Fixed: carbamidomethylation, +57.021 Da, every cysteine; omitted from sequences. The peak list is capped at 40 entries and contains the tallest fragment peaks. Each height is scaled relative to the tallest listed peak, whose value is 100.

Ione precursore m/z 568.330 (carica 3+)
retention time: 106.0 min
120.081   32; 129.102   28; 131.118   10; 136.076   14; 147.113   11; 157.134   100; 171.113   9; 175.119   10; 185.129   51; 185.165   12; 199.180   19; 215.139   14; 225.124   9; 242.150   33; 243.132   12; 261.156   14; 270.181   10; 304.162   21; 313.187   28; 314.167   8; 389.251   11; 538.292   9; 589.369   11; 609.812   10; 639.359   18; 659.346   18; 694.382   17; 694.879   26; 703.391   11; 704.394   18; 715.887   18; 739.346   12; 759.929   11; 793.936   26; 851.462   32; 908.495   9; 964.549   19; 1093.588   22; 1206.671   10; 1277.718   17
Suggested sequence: AIIQAIEIFDSIKNK
Match probability: 0.99
Alternatives: none close
Modifications: none | Elemental formula: C78H131N19O23 | Theoretical neutral mass: 1701.9665 Da | Observed mass: 1701.968 Da | Order not shown by the fragments: A1-I2, S11-I12
Assignments: 120.081 immonium F | 129.102 y1-H2O | 147.113 y1 | 157.134 a2 | 185.129 b2 | 215.139 int. IE-CO | 225.124 int. IE-H2O | 242.150 int. IQ | 243.132 int. IE | 261.156 y2 | 313.187 int. IQA | 389.251 y3 | 538.292 y9-H2O(2+) | 589.369 y5 | 639.359 y11(2+) | 694.382 y12-H2O(2+) | 694.879 y12-NH3(2+) | 703.391 y12(2+) | 704.394 y6 | 759.929 y13(2+) | 851.462 y7 | 964.549 y8 | 1093.588 y9 | 1206.671 y10 | 1277.718 y11

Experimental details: The proteins were cleaved with trypsin.